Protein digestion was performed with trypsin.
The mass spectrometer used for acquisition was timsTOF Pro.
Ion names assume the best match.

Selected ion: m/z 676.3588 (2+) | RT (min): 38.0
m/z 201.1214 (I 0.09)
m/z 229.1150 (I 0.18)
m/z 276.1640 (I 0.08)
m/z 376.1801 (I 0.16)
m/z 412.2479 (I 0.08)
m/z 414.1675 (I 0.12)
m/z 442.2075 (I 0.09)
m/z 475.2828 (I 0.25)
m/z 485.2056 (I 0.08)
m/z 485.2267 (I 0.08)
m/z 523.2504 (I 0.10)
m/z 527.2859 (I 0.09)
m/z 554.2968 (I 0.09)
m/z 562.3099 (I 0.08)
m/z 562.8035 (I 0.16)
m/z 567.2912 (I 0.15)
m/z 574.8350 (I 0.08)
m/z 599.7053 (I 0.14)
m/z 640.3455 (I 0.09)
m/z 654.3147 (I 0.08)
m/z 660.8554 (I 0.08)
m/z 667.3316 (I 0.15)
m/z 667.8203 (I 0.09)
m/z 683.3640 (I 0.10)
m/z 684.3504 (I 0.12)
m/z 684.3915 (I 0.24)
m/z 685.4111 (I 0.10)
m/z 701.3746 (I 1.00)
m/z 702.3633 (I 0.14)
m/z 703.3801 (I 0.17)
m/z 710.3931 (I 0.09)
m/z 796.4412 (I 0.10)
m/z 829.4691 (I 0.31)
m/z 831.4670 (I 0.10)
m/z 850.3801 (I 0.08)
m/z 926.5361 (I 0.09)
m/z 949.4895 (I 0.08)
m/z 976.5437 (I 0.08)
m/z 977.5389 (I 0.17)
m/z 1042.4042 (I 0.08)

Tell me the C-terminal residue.
The residue is lysine (K).

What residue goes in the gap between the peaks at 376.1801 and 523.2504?
Observed difference: 147.0703. Matching residue: phenylalanine (F). Residue mass: 147.0684.

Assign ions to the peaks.
701.3746	y6
829.4691	y7
475.2828	y4
229.1150	b2
376.1801	b3
684.3504	y6-NH3
523.2504	b4
683.3640	y6-H2O
201.1214	a2
976.5437	y8
562.3099	y9++

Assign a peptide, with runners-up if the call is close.
DLFFKPETNIK [99%]

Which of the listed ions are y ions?
y4, y6, y7, y8 and y9.

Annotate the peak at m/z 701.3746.
The peak at m/z 701.3746 comes from y6, that is, the last 6 residues (PETNIK), charge 1+.

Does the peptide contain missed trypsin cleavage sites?
Zero.